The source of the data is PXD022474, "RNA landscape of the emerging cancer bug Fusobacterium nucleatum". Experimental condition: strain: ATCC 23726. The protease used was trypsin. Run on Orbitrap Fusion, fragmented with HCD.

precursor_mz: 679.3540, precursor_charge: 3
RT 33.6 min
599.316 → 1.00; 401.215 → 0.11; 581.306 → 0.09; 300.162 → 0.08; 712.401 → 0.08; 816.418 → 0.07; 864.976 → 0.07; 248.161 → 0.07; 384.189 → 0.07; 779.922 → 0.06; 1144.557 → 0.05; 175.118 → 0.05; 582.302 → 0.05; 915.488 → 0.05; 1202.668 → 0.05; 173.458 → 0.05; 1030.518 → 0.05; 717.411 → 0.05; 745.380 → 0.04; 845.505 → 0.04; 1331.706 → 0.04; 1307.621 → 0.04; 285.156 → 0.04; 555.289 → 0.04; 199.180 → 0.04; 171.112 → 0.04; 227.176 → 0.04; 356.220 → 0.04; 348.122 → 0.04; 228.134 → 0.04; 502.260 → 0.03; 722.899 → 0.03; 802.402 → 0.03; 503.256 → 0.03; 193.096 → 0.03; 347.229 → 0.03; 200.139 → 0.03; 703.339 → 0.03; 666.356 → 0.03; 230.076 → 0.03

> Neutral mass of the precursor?
The calculation (m/z − 1.00728) × 3 returns 2035.040 Da.

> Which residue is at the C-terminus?
The residue is lysine (K).

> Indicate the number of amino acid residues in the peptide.
Number of residues: 18.

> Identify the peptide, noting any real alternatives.
SGYGLNLEDELKQLEVTK
Reliability: very strong

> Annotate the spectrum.
y2: 248.161
y3: 347.229
y11++: 666.356
y6: 717.411
y12++: 722.899
y13++: 779.922
y7: 845.505
y15++: 864.976
y10: 1202.668
y11: 1331.706

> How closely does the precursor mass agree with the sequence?
Using the theoretical m/z of 679.3564, one obtains an error of -3.5 ppm.